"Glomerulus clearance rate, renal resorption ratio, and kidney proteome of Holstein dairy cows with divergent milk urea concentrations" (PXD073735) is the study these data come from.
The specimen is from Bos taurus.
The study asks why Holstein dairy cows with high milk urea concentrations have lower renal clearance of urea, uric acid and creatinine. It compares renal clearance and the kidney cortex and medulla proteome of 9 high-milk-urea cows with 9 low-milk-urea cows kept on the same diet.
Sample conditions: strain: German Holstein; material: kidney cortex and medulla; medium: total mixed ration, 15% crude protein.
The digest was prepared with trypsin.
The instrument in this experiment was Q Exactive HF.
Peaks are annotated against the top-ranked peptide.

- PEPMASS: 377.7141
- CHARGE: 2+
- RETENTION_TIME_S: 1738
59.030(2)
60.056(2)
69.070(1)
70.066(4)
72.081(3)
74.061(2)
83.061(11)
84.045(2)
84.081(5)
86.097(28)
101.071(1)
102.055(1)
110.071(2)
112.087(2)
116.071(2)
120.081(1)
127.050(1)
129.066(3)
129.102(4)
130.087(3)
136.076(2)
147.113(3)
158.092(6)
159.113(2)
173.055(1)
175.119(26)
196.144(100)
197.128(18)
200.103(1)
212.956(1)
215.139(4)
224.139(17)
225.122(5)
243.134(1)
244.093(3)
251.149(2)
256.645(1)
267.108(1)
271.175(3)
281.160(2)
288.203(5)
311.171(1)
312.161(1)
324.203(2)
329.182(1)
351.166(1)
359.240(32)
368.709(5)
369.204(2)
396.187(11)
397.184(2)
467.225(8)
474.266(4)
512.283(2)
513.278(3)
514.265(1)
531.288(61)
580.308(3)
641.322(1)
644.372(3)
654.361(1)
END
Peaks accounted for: no assignments
Best hit: none found